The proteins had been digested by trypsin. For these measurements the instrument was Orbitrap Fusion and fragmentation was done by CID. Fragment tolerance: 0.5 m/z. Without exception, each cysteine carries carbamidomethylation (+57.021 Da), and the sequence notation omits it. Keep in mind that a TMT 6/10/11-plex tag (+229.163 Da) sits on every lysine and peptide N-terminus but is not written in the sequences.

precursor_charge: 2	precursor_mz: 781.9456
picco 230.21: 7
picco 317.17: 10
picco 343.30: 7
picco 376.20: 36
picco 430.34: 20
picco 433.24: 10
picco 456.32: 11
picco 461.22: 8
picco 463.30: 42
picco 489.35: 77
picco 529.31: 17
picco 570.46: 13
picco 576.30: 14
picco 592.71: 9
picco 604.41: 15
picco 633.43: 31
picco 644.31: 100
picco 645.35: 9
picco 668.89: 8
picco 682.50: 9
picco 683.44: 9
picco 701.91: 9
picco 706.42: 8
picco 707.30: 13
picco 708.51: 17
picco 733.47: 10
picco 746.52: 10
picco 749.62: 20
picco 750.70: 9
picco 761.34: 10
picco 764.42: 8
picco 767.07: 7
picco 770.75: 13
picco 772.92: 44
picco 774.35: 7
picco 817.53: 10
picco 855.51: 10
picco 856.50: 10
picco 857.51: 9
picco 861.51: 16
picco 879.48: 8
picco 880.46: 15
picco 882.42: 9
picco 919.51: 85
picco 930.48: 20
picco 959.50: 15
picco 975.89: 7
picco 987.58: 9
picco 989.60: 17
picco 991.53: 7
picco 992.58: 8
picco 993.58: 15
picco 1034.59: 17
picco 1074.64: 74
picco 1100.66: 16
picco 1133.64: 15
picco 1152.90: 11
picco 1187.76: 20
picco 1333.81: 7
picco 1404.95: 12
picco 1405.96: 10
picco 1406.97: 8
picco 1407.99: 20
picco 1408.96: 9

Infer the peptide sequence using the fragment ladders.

The precursor's neutral mass is 1561.877 Da, given m/z 781.9456 and charge 2+.

The y ladder begins at 19.018 (water plus a proton) and is read from the C-terminus:
y1 376.20: +357.18 = K(+229.16)
y2 489.35: +113.15 = L/I
y3 604.41: +115.06 = D
y4 733.47: +129.06 = E
y5 919.51: +186.04 = W
y6 1034.59: +115.08 = D
y7 1133.64: +99.05 = V
The gap from the last y ion to the whole peptide (MH+) is 429.24, which corresponds to maybe A + E, or L/I + S, or T + V, after taking off the terminal +229.16; order not shown

Reading from the N-terminal end, the b series starts at a proton (1.007):
b1 317.17: +316.16 = S with the terminal +229.16
b2 430.34: +113.17 = L/I
b3 529.31: +98.97 = V
b4 644.31: +115.00 = D
b6 959.50: +315.19 = maybe E + W; order not shown
b7 1074.64: +115.14 = D
b8 1187.76: +113.12 = L/I
Going from the last b ion to the whole peptide (MH+ minus water): 357.11 = K(+229.16)

With a calculated mass of 1561.876 Da, SLVDWEDIK is the matched peptide. Caveat: nothing in these steps tells L from I.

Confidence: 0.99
What each peak is:
b1 317.17
y1 376.20
b2 430.34
y2 489.35
b3 529.31
y3 604.41
b4 644.31
b4 M+1 645.35
y4 733.47
prec-H2O++ 772.92
y5 919.51
b6 959.50
y6 1034.59
b7 1074.64
y7 1133.64
b8 1187.76